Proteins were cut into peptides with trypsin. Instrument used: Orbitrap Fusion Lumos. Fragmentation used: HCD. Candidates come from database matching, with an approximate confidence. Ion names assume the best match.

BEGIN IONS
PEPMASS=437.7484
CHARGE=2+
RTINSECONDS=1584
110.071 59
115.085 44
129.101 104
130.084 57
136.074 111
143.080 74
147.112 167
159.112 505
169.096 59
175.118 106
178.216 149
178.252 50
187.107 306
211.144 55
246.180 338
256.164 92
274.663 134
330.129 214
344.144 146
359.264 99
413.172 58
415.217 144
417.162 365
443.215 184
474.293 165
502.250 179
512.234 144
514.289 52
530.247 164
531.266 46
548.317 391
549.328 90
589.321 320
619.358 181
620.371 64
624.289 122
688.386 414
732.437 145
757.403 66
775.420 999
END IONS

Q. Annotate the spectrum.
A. {"y1-18": 129.101, "y1-17": 130.084, "y1": 147.112, "a2": 159.112, "b2-18": 169.096, "b2": 187.107, "y2": 246.180, "int VDD": 330.129, "int DDI": 344.144, "y3": 359.264, "int SVDD": 417.162, "int VDDI": 443.215, "y4": 474.293, "y5": 589.321, "y6": 688.386, "y7-18": 757.403, "y7": 775.420}

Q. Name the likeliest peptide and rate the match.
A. VSVDDIVK - 0.99

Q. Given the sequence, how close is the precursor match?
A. The calculated value is m/z 437.7477, and the resulting error is +1.7 ppm.

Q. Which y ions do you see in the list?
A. y1, y2, y3, y4, y5, y6 and y7.

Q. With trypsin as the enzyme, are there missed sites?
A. No.

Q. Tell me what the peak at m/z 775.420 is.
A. The ion y7 accounts for m/z 775.420: the last 7 residues (SVDDIVK), charge 1+.